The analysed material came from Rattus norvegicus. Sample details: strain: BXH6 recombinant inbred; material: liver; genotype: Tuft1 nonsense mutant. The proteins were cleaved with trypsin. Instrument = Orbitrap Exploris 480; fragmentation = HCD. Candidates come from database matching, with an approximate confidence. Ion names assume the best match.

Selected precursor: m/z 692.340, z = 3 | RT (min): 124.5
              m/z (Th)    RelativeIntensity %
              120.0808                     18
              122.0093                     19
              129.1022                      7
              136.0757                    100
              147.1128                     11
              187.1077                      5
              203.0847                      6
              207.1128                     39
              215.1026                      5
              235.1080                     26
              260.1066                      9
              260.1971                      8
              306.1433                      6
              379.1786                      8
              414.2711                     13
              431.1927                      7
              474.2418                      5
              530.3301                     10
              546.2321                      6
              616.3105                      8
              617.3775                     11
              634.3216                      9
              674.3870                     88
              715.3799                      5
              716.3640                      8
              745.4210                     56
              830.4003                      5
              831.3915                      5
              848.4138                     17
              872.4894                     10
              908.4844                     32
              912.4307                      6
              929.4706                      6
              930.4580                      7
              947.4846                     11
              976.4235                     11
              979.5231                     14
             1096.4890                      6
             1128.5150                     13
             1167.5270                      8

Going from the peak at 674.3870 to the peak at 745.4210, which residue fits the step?
The interval measures 71.0340 and matches alanine (A), residue mass 71.0371.

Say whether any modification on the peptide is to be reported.
Yes - methylthio (MMTS) blocking on C10.

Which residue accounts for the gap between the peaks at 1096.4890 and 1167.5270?
The gap equals 71.0380 and corresponds to alanine (A), which has a residue mass of 71.0371.

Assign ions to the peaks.
immonium Y = 136.0757; y7 = 674.3870; y8 = 745.4210; a2 = 207.1128; y9 = 908.4844; b2 = 235.1080; immonium F = 120.0808; b8 = 848.4138; y10 = 979.5231; y11 = 1128.5150; y1 = 147.1128; b9 = 947.4846; y5 = 530.3301; b6 = 634.3216; y2 = 260.1971; b6-18 = 616.3105; b7-17 = 716.3640; b11 = 1167.5270; b9-17 = 930.4580; y1-18 = 129.1022; b9-18 = 929.4706; y18-17^2+ = 912.4307; b10 = 1096.4890; b3 = 306.1433; b7-18 = 715.3799; b8-17 = 831.3915; internal-VD = 215.1026; b8-18 = 830.4003; internal-VD-28 = 187.1077

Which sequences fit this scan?
SFANTLVDVC[Methylthio]AYAGSGNVLK
Estimated probability: 0.99

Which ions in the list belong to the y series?
y1, y2, y5, y7, y8, y9, y10 and y11.